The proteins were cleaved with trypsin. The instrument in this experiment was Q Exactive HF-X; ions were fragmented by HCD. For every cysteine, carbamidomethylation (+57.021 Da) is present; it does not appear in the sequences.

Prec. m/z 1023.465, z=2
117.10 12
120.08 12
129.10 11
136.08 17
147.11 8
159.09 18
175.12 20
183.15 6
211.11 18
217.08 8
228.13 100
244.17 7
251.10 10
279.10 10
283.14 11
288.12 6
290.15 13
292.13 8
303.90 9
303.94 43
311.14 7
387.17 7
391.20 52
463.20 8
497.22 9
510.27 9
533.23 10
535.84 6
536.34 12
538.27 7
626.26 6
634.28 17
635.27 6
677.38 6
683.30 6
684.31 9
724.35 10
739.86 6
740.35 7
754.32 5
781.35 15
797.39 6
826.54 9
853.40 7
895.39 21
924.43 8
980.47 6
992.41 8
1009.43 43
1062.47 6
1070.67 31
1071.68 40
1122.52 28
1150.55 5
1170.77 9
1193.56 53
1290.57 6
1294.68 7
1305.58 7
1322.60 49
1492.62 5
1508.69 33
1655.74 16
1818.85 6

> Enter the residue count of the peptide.
The peptide is 16 residues long.

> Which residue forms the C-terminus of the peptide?
Residue: arginine (R).

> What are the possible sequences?
1) VQYFWEALNNFTNEDR (strong)

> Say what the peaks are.
ion	m/z
b2	228.13
y10	1193.56
b3	391.20
y11	1322.60
y8	1009.43
y12	1508.69
y9	1122.52
y7	895.39
y1	175.12
b2-NH3	211.11
immonium W	159.09
immonium Y	136.08
y5	634.28
y13	1655.74
y6	781.35
y2	290.15
immonium F	120.08
internal-YF-CO	283.14
y4	533.23
b5	724.35
a4	510.27
y8-NH3	992.41
internal-QY	292.13
b7	924.43
b4	538.27
internal-YF	311.14
y11-NH3	1305.58
internal-WEA	387.17
b6	853.40
internal-YFWE	626.26

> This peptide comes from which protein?
E3 ubiquitin-protein ligase HECTD3 (Hectd3, Q3U487), residues 770 to 785.

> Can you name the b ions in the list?
b2, b3, b4, b5, b6 and b7.

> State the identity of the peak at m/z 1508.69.
mz=1508.69; ion=y12; description=the last 12 residues (WEALNNFTNEDR), charge 1+

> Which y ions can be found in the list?
y1, y2, y4, y5, y6, y7, y8, y9, y10, y11, y12 and y13.